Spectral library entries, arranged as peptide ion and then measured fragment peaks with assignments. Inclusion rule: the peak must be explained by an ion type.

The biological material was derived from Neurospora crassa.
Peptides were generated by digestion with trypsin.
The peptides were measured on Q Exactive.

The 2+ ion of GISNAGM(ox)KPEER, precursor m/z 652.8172
143.118 (100) = a2
171.113 (36) = b2
175.120 (31) = y1
202.083 (19) = int(SN)
240.134 (8) = b3-H2O
258.145 (14) = b3
273.120 (9) = int(SNA)
304.162 (54) = y2
330.142 (4) = int(SNAG)
435.231 (13) = y8-CH4SO(2+)
443.225 (7) = b5
467.227 (7) = y8(2+)
530.258 (89) = y4
535.766 (35) = y10-CH4SO(2+)
567.762 (11) = y10(2+)
620.818 (16) = precursor-CH4SO(2+)
658.352 (28) = y5
798.412 (55) = y7-CH4SO
862.413 (21) = y7
869.452 (26) = y8-CH4SO
933.438 (11) = y8
1070.526 (26) = y10-CH4SO
Match confidence: confident, 99%

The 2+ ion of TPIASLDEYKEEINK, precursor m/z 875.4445
129.103 (81) = y1-H2O
130.087 (26) = y1-NH3
136.076 (25) = immonium Y
147.113 (43) = y1
171.113 (100) = a2
199.108 (95) = b2
261.156 (58) = y2
282.182 (44) = int(PIA)
294.181 (37) = b3-H2O
312.192 (68) = b3
383.231 (46) = b4
632.329 (29) = y5
1167.556 (22) = y9
1438.697 (22) = y12
Match confidence: confident, 99%

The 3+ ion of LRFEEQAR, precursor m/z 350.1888
101.071 (5) = immonium Q
102.056 (30) = immonium E
112.087 (13) = immonium R-NH3
120.081 (100) = immonium F
158.093 (21) = y1-NH3
175.120 (55) = y1
229.130 (4) = y2-NH3
246.157 (35) = y2
249.124 (5) = int(FE-CO)
253.167 (69) = b2-NH3
270.193 (37) = b2
277.118 (4) = int(FE)
357.189 (31) = y3-NH3
374.216 (28) = y3
389.266 (5) = a3
417.261 (13) = b3
459.232 (4) = y7-H2O(2+)
503.261 (5) = y4
518.311 (24) = a4
546.305 (24) = b4
675.346 (5) = b5
Match confidence: confident, 99%